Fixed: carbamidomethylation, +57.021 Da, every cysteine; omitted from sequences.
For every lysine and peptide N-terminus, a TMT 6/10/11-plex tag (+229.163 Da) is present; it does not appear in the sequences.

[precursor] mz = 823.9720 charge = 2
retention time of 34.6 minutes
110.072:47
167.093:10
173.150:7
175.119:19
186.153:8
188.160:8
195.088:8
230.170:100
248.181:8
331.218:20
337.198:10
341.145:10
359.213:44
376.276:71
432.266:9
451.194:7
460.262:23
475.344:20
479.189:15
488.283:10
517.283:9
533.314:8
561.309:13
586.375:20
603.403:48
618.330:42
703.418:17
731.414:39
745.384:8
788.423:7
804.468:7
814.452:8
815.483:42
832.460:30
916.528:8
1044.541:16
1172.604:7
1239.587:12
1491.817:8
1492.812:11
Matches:
1. ETTGLTPDQVK (prob. 0.99)
Molecular formula: C66[13C]8H125N15[15N]2O24
Error: +0.1 ppm
Matched intensity: 74%
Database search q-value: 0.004
Protein: Sarcoplasmic/endoplasmic reticulum calcium ATPase 1 (Atp2a1, Q8R429)
Precursor neutral mass: 1645.929 Da
Cleavage: one end was not made by the enzyme
Residues the ladder does not order: P7-D8
Interpreted peaks: cleaved tag = 230.17 | y1 = 376.28 | y3 = 603.40 | b1 = 359.21 | y5 = 815.48 | b4 = 618.33 | b5 = 731.41 | b6 = 832.46 | b2 = 460.26 | a1 = 331.22 | y3-NH3 = 586.38 | y2 = 475.34 | a5 = 703.42 | b8 = 1044.54 | b3 = 561.31 | int. PDQ = 341.15 | a2 = 432.27 | a3 = 533.31 | y6 = 916.53 | b6-H2O = 814.45 | a6 = 804.47 | b9 = 1172.60

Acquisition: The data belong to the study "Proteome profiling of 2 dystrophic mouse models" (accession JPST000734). The sample derives from Mus musculus. Recorded for this sample: strain: C57BL/6 background; material: tibialis anterior muscle; health: mixed: healthy and Duchenne muscular dystrophy models; time: 80 weeks of age; multiplexed genotypes: wild type, mdx, mdx52 (3 mice each); fraction: IEF fraction 33. Protease: trypsin. Peptides were fragmented with HCD and the spectra were recorded on Q Exactive.